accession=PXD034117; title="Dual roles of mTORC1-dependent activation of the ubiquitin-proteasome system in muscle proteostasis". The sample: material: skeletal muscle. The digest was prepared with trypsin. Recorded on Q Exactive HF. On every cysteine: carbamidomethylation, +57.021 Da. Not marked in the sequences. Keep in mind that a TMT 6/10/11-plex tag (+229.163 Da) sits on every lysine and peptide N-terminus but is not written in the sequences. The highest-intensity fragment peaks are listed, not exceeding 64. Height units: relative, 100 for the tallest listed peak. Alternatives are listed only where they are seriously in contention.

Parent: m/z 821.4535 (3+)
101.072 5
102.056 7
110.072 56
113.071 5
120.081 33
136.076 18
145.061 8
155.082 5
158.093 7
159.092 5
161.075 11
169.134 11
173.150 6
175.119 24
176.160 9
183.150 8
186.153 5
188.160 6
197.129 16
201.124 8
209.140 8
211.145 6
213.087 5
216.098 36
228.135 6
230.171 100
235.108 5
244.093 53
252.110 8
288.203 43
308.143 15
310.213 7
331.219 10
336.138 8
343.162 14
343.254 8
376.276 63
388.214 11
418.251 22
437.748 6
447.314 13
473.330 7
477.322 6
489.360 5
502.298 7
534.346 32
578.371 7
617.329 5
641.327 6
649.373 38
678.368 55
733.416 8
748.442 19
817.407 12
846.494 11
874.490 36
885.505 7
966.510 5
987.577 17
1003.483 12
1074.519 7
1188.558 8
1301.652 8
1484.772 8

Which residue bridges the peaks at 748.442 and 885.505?
The gap amounts to 137.063; the matching residue is histidine (H) at residue mass 137.059.

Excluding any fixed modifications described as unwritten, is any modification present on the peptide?
No.

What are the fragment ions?
| m/z | ion |
|---|---|
| 102.056 | E immonium |
| 110.072 | H immonium |
| 120.081 | F immonium |
| 136.076 | Y immonium |
| 169.134 | int PV-28 |
| 197.129 | int PV |
| 201.124 | int LS |
| 216.098 | int EN-28 |
| 230.171 | intact tag |
| 235.108 | int SF |
| 244.093 | int EN |
| 252.110 | int NH |
| 310.213 | int PVI |
| 331.219 | b1 |
| 376.276 | y1 |
| 418.251 | b2 |
| 447.314 | y2 |
| 534.346 | y3 |
| 649.373 | y4 |
| 678.368 | b4 |
| 748.442 | y5 |
| 846.494 | a6 |
| 874.490 | b6 |
| 885.505 | y6 |
| 987.577 | b7 |

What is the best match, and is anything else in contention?
TSPYPVILSFENHVDSAK
Confidence in the match: 99%
Could also be: nothing close

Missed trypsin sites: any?
Missed sites: 0.